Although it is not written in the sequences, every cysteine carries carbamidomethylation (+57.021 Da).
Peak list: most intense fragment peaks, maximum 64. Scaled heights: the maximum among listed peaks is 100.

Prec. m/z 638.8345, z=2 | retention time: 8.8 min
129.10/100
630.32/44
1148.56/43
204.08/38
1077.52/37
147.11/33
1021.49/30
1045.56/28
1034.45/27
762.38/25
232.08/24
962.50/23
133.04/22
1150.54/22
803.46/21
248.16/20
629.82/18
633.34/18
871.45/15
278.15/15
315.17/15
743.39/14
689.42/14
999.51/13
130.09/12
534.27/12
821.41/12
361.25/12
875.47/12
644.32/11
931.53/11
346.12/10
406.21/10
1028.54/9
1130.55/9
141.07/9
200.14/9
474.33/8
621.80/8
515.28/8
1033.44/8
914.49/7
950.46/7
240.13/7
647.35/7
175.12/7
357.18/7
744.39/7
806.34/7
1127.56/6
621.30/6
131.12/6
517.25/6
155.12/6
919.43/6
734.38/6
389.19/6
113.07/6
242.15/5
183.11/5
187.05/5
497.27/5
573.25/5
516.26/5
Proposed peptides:
- KADSIEVQQMK | very strong, 99%
Mods: none
Error: +4.0 ppm
Matched intensity: 55%
Residues whose order the peaks leave open: none
Assigned peaks:
y1 +K	147.11
y2 +M	278.15
y3 +Q	406.21
y4 +Q	534.27
y5 +V	633.34
y6 +E	762.38
y7 +I	875.47
y8 +S	962.50
y9 +D	1077.52
y10 +A	1148.56
b2 +KA	200.14
b3 +D	315.17
b5 +SI	515.28
b6 +E	644.32
b7 +V	743.39
b8 +Q	871.45
b9 +Q	999.51
b10 +M	1130.55
y1-H2O	129.10
y1-NH3	130.09
y3-NH3	389.19
y4-H2O	516.26
y4-NH3	517.25
b2-NH3	183.11
b5-H2O	497.27
parent-H2O 2+	629.82
parent-NH3 2+	630.32
internal EVQ	357.18
Likely co-fragmented peptide: CANQNSQLLTK, 2+, precursor 638.82. Ions: b2 232.08, y2 248.16, b3 346.12, y3 361.25, y4 474.33, y6 689.42, y7 803.46, y9 1045.56

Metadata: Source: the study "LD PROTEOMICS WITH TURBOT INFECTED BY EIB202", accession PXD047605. Source species: Scophthalmus maximus. Sample details: material: liver lipid droplets; time: 48 hours post-injection; treatment: PBS injection (control). Proteolysis: trypsin. Data were collected with HCD fragmentation on Q Exactive HF.